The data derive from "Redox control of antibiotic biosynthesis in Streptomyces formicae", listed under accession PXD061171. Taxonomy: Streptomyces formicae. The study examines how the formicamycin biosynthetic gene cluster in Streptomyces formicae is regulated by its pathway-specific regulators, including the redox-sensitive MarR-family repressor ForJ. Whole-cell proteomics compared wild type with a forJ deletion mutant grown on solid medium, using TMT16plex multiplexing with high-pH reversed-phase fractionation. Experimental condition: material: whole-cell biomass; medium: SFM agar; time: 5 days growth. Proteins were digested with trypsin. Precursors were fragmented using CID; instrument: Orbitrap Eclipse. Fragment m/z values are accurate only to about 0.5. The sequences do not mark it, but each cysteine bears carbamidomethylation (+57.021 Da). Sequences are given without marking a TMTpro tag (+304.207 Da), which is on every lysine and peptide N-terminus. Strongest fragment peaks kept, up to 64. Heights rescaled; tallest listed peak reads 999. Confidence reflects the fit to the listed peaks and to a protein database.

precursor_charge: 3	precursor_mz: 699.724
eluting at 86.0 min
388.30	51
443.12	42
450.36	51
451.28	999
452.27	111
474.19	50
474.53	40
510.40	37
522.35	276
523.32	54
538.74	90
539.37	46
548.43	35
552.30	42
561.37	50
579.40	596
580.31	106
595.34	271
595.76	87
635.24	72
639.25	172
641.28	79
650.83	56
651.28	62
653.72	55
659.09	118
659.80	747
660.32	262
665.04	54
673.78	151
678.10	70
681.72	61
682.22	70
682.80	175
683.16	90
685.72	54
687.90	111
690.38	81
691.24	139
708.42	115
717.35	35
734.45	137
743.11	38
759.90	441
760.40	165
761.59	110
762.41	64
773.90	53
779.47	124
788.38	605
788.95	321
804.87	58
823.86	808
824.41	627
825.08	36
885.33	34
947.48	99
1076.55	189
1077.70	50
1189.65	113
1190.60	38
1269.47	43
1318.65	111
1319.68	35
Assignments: 451.28 = y1 +K, 522.35 = y2 +A, 579.40 = y3 +G, 708.42 = y4 +E, 779.47 = y5 +A, 947.48 = b6, 1076.55 = b7 +E, 538.74 = b7++, 1189.65 = b8 +L, 595.34 = b8++, 1318.65 = b9 +E, 659.80 = b9++, 759.90 = b11++ +AE, 788.38 = b12++ +G, 823.86 = b13++ +A, 561.37 = y3-H2O, 690.38 = y4-H2O, 650.83 = b9-H2O++, 452.27 = y1 M+1, 523.32 = y2 M+1, 580.31 = y3 M+1, 1077.70 = b7 M+1, 1190.60 = b8 M+1, 1319.68 = b9 M+1
Proposed peptide: LETDLAELEAEGAK
Match probability: 99%
Matched intensity: 61%; Cleavages seen: 8 of 13; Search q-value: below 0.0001; Observed mass: 2096.150 Da; Residues the ladder does not order: L1-A6